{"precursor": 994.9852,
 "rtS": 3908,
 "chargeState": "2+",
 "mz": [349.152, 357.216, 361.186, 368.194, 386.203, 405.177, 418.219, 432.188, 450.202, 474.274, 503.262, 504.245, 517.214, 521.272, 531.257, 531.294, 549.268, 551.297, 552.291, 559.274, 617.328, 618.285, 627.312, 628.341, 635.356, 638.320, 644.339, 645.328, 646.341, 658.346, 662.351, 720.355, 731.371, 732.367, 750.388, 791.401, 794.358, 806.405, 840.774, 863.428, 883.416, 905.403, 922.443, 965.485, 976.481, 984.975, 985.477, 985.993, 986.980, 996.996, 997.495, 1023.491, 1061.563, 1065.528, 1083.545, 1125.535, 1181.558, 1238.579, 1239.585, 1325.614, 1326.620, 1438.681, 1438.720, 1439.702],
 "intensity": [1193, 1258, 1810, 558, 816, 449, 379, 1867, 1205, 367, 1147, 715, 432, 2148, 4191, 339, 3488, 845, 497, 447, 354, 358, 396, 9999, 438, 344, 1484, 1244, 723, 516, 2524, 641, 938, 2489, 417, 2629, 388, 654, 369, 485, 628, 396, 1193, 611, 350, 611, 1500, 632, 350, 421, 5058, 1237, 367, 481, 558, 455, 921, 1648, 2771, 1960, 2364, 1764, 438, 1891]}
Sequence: YANTVLSGGSTM[Oxidation]YPGIADR
P(correct): 98%
Elemental formula: C85H133N23O30S; Theoretical neutral mass: 1987.9309 Da; Error: +12.5 ppm; Matched intensity: 51%; Bond coverage: 11 of 18; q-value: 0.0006; Protein match: Beta-actin-like protein 2 (ACTBL2, Q562R1); Taxon: Homo sapiens; Measured neutral mass: 1987.956 Da; Peptide ends: one end was not made by the enzyme
Interpreted peaks:
628.341 → y6
531.257 → b5-H2O
549.268 → b5
791.401 → y7
662.351 → b6
732.367 → b7-NH3
521.272 → a5
432.188 → b4-H2O
361.186 → y3
644.339 → b6-H2O
357.216 → internal VLSG
645.328 → b6-NH3
450.202 → b4
349.152 → b3
731.371 → b7-H2O
386.203 → internal ANTV
806.405 → b8
863.428 → b9
474.274 → y4
531.294 → y5

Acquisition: Species of origin: Homo sapiens. Sample details: material: cerebral cortex; clinical group: Alzheimer disease; extract: sarkosyl-insoluble fraction. Cleaved with trypsin. Acquisition instrument: timsTOF Pro.